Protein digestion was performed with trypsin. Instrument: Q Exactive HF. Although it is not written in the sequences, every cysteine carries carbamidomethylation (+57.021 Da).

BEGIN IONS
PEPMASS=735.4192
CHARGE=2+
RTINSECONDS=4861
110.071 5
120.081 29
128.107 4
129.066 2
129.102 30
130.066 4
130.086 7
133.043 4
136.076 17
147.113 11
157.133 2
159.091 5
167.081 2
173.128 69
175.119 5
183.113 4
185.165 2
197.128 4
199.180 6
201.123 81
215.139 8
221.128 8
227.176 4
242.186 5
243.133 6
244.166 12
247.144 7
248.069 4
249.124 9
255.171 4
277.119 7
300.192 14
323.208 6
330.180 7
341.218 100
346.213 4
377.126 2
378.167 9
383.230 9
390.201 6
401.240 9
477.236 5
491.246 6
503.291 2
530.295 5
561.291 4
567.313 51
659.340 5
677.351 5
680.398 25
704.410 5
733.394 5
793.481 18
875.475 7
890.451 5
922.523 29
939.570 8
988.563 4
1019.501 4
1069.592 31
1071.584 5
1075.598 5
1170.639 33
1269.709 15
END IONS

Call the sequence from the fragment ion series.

The uncharged mass of the precursor at m/z 735.4192 (2+) is 1468.824 Da.

In the y series, reading runs from the C-terminus and begins at water plus a proton (19.018):
y1 147.113: +128.095 = K
y2 244.166: +97.053 = P
y3 341.218: +97.052 = P
y5 567.313: +226.095 = a gap consistent with E + P
y6 680.398: +113.085 = L/I
y7 793.481: +113.083 = L/I
y8 922.523: +129.042 = E
y9 1069.592: +147.069 = F
y10 1170.639: +101.047 = T
y11 1269.709: +99.070 = V
MH+ minus the last y ion: 200.12 = a gap consistent with L/I + S, or T + V

The b ions, taken from the N-terminus, build up from a proton (1.007):
b2 201.123: +200.116 = a gap consistent with L/I + S, or T + V
b3 300.192: +99.069 = V
b4 401.240: +101.048 = T
b6 677.351: +276.111 = a gap consistent with E + F

That gives [200.116]VTFELL[226.095]PPK; these steps do not settle the rest. I and L are not distinguished.

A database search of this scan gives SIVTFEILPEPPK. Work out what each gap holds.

- SI: calculated 200.116, observed 200.116
- PE: calculated 226.095, observed 226.095
Its calculated mass is 1468.818 Da, and the precursor gives 1468.824.

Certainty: 0.99
Annotated peaks: {"147.113": "y1+", "244.166": "y2+", "341.218": "y3+", "567.313": "y5+", "680.398": "y6+", "793.481": "y7+", "922.523": "y8+", "1069.592": "y9+", "1170.639": "y10+", "1269.709": "y11+", "201.123": "b2+", "300.192": "b3+", "401.240": "b4+", "677.351": "b6+", "129.102": "y1-H2O+", "130.086": "y1-NH3+", "323.208": "y3-H2O+", "183.113": "b2-H2O+", "383.230": "b4-H2O+", "530.295": "b5-H2O+", "659.340": "b6-H2O+", "173.128": "a2+", "199.180": "int IL-CO", "215.139": "int EI-CO", "221.128": "int TF-CO", "227.176": "int IL", "243.133": "int EI", "249.124": "int TF", "277.119": "int FE", "378.167": "int TFE", "390.201": "int FEI", "477.236": "int VTFE", "491.246": "int TFEI", "120.081": "immonium F"}